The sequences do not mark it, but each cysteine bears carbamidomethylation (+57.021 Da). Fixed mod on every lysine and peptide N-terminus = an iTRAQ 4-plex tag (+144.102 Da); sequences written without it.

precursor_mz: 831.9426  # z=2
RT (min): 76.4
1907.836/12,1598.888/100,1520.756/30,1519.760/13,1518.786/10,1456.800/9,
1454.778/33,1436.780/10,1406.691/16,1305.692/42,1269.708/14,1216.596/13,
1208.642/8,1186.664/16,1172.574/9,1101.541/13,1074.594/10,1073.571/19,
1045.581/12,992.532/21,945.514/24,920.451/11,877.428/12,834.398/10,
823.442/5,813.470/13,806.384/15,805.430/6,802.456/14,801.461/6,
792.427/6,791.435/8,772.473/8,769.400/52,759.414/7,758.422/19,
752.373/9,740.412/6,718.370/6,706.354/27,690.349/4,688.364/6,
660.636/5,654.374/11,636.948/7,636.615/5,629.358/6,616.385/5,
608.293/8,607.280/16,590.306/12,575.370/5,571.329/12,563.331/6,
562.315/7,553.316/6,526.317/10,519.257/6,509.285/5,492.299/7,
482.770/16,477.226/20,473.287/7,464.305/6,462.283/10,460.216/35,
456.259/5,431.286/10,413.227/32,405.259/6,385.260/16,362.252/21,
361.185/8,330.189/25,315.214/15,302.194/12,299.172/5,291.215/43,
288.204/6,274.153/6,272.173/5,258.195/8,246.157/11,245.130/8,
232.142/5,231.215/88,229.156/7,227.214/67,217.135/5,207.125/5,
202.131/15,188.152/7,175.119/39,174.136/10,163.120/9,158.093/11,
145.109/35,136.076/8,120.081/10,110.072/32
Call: GQM(+15.99)LQDPFLNALR
Confidence: 99%
Molecular formula: C70[13C]3H119N20[15N]O21S | Matched intensity: 26% | Protein: RNA-binding protein Hfq (hfq, Q5F9R5) | Organism: Neisseria gonorrhoeae | Precursor neutral mass: 1661.871 Da | Order not fixed by the main ion series: D6-L9, N10-A11
Peaks accounted for:
| m/z | ion |
|---|---|
| 769.400 | b6-CH4SO+ |
| 175.119 | y1+ |
| 145.109 | intact tag |
| 413.227 | b3-CH4SO+ |
| 330.189 | b2+ |
| 945.514 | y8+ |
| 477.226 | b3+ |
| 1073.571 | y9+ |
| 1186.664 | y10+ |
| 202.131 | b1+ |
| 813.470 | y7-NH3+ |
| 302.194 | a2+ |
| 590.306 | b4+ |
| 654.374 | b5-CH4SO+ |
| 158.093 | y1-NH3+ |
| 120.081 | F immonium |
| 174.136 | a1+ |
| 473.287 | y4+ |
| 562.315 | a4+ |
| 718.370 | b5+ |
| 288.204 | y2+ |
| 456.259 | y4-NH3+ |

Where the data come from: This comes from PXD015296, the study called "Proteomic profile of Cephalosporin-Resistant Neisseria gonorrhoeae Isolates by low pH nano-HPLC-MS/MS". Sample organism: Neisseria gonorrhoeae. Sample conditions: material: cells; medium: GC agar; time: 20 h growth; extract: whole-cell lysate, tryptic peptides; itraq channels: reference strain ATCC 49226 (114) and three cephalosporin-resistant clinical isolates (115, 116, 117). The proteins underwent trypsin digestion. The mass spectrometer was Q Exactive.